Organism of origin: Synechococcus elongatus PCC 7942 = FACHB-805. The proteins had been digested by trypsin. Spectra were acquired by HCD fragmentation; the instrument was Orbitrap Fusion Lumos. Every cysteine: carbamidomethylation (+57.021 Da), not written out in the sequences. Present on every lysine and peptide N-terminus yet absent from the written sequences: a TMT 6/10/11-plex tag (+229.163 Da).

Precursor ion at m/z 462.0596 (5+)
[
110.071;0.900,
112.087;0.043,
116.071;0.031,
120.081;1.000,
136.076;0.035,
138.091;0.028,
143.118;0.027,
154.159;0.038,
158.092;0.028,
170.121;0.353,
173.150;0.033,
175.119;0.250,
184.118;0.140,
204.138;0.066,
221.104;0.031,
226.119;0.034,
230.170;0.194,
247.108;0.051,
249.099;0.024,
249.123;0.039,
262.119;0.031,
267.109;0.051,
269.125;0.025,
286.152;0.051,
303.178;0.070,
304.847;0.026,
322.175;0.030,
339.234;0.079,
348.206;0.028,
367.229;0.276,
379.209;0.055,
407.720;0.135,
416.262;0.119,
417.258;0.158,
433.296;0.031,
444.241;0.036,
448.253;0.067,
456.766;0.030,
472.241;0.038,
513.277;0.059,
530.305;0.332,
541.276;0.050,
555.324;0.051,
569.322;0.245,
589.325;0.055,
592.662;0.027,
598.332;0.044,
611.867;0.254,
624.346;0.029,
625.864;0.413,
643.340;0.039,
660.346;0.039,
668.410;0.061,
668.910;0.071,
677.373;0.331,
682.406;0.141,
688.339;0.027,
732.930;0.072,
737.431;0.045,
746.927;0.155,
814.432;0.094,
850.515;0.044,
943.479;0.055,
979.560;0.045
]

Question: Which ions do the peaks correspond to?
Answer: y1 (175.119) | y2 (303.178) | y3 (416.262) | y4 (530.305) | y5 (677.373) | y6 (814.432) | y6 2+ (407.720) | y7 (943.479) | y7 2+ (472.241) | y14 3+ (555.324) | y15 3+ (598.332) | b1 (367.229) | b1 2+ (184.118) | b3 (643.340) | b3 2+ (322.175) | b5 2+ (456.766) | b5 3+ (304.847) | b8 2+ (569.322) | b9 2+ (625.864) | b10 2+ (682.406) | b11 2+ (746.927) | y1-NH3 (158.092) | y2-NH3 (286.152) | y4-NH3 (513.277) | y5-NH3 (660.346) | b5-NH3 2+ (448.253) | a1 (339.234) | PAG internal (226.119) | EH-H2O internal (249.099) | FN internal (262.119) | EH internal (267.109) | immonium H (110.071) | immonium R-NH3 (112.087) | immonium F (120.081) | cleaved tag (230.170)

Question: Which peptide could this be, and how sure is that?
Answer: HFELRPAGIIEHFNLQR
Estimated confidence: near certain, 99%
Also possible: none found

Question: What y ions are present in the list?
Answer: y1, y2, y3, y4, y5, y6, y7, y14 and y15.

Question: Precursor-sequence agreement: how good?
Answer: Against the calculated m/z of 462.0602, the error is -1.3 ppm.